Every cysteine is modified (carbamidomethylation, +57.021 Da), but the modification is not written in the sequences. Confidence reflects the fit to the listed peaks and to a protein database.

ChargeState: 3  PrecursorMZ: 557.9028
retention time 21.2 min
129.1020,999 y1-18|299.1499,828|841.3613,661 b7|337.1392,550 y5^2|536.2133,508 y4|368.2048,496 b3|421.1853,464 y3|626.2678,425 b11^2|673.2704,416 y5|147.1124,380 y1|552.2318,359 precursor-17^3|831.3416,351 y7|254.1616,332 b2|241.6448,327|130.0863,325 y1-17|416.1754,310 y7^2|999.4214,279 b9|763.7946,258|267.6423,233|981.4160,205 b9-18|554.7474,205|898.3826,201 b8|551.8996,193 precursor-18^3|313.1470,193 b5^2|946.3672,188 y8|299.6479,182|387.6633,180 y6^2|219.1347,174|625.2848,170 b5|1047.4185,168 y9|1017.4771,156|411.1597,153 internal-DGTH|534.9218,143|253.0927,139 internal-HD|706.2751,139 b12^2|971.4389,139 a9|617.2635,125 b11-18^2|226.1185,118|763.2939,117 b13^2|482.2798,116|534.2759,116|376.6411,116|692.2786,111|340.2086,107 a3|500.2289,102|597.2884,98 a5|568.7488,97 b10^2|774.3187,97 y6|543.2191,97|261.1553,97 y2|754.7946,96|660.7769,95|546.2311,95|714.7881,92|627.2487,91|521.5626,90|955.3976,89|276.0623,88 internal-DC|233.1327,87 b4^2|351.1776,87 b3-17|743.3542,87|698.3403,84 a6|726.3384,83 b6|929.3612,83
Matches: {"PRNPCTDGTHDCNK": 0.99}
Chemical formula: C64H102N24O25S2
Calculated mass: 1670.6889 Da
Error: -1.4 ppm
Bond coverage: 12 of 13
Protein: Thrombospondin-1 (THBS1, P07996)
Precursor neutral mass: 1670.687 Da

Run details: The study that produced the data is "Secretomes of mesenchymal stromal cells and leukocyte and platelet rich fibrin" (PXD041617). The biological material was derived from Homo sapiens. The digestion used trypsin. MS instrument: LTQ Orbitrap Elite | fragmentation: HCD.